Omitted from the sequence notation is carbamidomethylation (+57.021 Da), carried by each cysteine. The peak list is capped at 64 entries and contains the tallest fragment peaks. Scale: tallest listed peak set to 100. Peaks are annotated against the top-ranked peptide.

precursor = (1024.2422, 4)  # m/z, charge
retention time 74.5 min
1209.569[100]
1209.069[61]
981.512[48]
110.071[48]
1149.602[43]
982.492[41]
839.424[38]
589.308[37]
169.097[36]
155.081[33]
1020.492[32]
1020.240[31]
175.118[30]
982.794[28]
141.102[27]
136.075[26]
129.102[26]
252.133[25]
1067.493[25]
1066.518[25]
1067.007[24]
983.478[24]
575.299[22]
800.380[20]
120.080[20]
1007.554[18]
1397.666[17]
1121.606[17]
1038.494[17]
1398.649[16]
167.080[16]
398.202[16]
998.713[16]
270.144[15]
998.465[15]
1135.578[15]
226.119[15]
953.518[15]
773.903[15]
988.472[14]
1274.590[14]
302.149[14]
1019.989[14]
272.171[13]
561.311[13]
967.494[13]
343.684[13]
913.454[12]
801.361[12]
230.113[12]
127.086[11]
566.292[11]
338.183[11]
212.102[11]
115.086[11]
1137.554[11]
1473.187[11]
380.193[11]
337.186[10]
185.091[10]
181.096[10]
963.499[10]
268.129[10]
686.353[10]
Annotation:
175.118: y1 +R
338.183: y2 +Y
800.380: y6
913.454: y7 +L
1137.554: y9 +SH
1397.666: y11 +PY
1066.518: y18^2
1209.069: y21^2 +PST
1274.590: y22^2 +M
1473.187: y26^2
1038.494: y28^3 +PA
589.308: b5
686.353: b6 +P
343.684: b6^2
981.512: b9 +PPT
1149.602: b11 +PA
575.299: b11^2
773.903: b15^2
839.424: b16^2 +M
963.499: b9-H2O
566.292: b11-H2O^2
561.311: a5
953.518: a9
1121.606: a11
1019.989: parent-NH3^4
127.086: int(PG-CO)
141.102: int(AP-CO)
155.081: int(PG)
167.080: int(PS-H2O)
169.097: int(AP)
185.091: int(PS)
212.102: int(NP)
230.113: int(TQ)
252.133: int(TPA-H2O)
270.144: int(TPA)
302.149: int(PGF)
337.186: int(PAPA)
398.202: int(PATQ)
110.071: imm H
120.080: imm F
136.075: imm Y
1020.240: parent-NH3^4 13C
1020.492: parent-NH3^4 13C2
1209.569: y21^2 13C
Assignment: R(+14.02)PSYAPPPTPAPATQMPSTPGFVGYNPYSHLAYNNYR - 0.35; other - 0.65

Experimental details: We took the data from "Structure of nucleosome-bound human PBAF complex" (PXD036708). Material from Homo sapiens was analysed. Structural study of the recombinant 13-subunit human PBAF chromatin remodeling complex bound to an in vitro acetylated nucleosome in the ADP-BeF3 state. Cross-linking mass spectrometry of the PBAF-nucleosome complex supported cryo-EM model building; the three runs are repeat injections of one cross-linked sample. Sample details: strain: Expi293F; material: purified recombinant PBAF complex bound to acetylated nucleosome; treatment: DSS cross-linking with ADP-BeF3. Protease for the digest: trypsin. For these measurements the instrument was Q Exactive and fragmentation was done by HCD.